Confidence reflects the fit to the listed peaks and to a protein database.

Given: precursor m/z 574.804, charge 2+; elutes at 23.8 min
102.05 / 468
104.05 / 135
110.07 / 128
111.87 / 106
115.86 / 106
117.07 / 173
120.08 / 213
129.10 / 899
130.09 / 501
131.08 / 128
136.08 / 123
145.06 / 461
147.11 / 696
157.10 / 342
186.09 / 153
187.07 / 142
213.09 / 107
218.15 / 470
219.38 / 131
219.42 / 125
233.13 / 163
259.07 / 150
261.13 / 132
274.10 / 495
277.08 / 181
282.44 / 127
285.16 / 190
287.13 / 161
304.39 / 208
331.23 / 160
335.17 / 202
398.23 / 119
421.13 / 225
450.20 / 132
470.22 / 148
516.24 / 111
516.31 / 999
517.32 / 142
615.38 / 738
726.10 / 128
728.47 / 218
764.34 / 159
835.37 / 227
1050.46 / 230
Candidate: SGEM[+15.9949]LVGQIAK
Match confidence: 99%
Competing matches: nothing close
Modified residues: oxidation on M4
Theoretical neutral mass: 1147.5907 Da
Share of listed intensity explained: 73%
Bonds covered: 8 of 10
Measured neutral mass: 1147.593 Da
Order taken from the database: S1-G2, G7-Q8
Peak assignments: 102.05 imm. E; 104.05 imm. M; 117.07 a2; 129.10 y1-H2O; 130.09 y1-NH3; 145.06 b2; 147.11 y1; 157.10 int VG; 186.09 int GQ; 187.07 int GE; 218.15 y2; 233.13 int M[+15.9949]L-CO; 259.07 int EM[+15.9949]-H2O; 261.13 int M[+15.9949]L; 274.10 b3; 277.08 int EM[+15.9949]; 285.16 int VGQ; 331.23 y3; 421.13 b4; 470.22 b5-CH4SO; 516.31 y5; 615.38 y6; 728.47 y7

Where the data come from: The sample is from Prorocentrum donghaiense. Metaproteomic comparison of field-collected cells of the bloom-forming marine dinoflagellate Prorocentrum donghaiense at non-bloom, mid-bloom and late-bloom stages, asking how high biomass growth is sustained under low CO2 and inorganic nutrients. The deposited runs appear to be high-pH fractions of peptide samples. Cleaved with trypsin. MS2 spectra: HCD, acquired on Q Exactive HF.